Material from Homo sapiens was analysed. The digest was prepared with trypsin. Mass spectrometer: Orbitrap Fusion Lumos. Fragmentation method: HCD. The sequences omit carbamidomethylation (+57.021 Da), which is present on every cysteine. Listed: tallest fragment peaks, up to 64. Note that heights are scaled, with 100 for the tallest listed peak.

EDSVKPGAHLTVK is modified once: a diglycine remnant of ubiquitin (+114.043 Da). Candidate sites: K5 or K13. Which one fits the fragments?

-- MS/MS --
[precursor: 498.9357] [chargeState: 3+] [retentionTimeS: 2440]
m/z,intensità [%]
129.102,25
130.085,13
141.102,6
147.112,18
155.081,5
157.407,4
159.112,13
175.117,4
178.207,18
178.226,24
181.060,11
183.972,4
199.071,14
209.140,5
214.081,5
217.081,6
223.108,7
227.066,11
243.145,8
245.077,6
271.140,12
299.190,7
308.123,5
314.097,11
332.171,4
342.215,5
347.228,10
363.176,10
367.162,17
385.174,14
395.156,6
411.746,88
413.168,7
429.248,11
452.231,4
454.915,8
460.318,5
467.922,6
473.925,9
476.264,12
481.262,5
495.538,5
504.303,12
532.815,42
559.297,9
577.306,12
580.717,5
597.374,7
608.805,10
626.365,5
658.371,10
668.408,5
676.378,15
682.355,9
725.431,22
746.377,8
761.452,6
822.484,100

y8++ at 411.746, y7 at 725.431 and y8 at 822.484 can be matched with the modification on K5, but not with it on K13. The modification lies on K5, hence EDSVK(gg)PGAHLTVK.

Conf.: 0.99
What each peak is:
147.112: y1
347.228: y3
460.318: y4
597.374: y5
299.190: y5++
668.408: y6
725.431: y7
822.484: y8
411.746: y8++
532.815: y9++
245.077: b2
129.102: y1-H2O
130.085: y1-NH3
227.066: b2-H2O
314.097: b3-H2O
413.168: b4-H2O
217.081: a2
155.081: int(PG)
342.215: int(VK(gg))
363.176: int(PGAH)
429.248: int(SVK(gg))
476.264: int(PGAHL)
577.306: int(PGAHLT)